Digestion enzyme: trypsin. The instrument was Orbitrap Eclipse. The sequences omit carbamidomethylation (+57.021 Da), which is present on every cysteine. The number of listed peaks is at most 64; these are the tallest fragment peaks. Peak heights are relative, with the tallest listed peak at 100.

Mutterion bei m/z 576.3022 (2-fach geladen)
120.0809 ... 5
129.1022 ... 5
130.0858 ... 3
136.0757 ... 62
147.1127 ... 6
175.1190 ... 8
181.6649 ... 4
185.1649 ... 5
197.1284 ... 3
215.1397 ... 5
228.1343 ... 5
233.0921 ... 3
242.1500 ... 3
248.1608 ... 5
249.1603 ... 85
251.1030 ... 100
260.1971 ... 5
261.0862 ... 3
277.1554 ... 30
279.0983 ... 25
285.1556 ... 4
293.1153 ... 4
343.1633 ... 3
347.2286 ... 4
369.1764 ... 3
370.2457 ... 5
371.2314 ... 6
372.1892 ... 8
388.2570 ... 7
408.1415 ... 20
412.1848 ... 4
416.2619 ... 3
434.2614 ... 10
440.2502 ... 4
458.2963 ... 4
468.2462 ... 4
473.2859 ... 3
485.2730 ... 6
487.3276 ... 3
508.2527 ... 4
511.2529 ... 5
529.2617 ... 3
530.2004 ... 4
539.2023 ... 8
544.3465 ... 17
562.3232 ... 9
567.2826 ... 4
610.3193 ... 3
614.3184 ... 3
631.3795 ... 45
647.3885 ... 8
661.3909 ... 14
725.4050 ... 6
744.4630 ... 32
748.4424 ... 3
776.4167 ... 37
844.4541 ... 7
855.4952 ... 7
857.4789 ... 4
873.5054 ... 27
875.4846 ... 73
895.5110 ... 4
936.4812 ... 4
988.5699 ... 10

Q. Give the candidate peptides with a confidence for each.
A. DYELSGVQIK
Confidence: 99%

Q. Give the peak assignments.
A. {"y(1)-18": 129.10, "y(1)-17": 130.09, "immonium Y": 136.08, "y(1)": 147.11, "internal-VQ": 228.13, "internal-QI": 242.15, "a(2)": 251.10, "y(2)": 260.20, "b(2)-18": 261.09, "b(2)": 279.10, "internal-GVQ": 285.16, "internal-YE": 293.12, "y(3)-18": 370.25, "y(3)-17": 371.23, "internal-SGVQ": 372.19, "y(3)": 388.26, "b(3)": 408.14, "y(4)": 487.33, "y(5)": 544.35, "y(6)": 631.38, "y(7)": 744.46, "y(8)-18": 855.50, "y(8)": 873.51}
Likely also present: YLVDVQSVTK, charge 2, m/z 576.32; its peaks: y(2) 248.16, b(2) 277.16, y(3) 347.23, y(4) 434.26, y(5) 562.32, y(6) 661.39, y(7) 776.42, y(8) 875.48, y(9) 988.57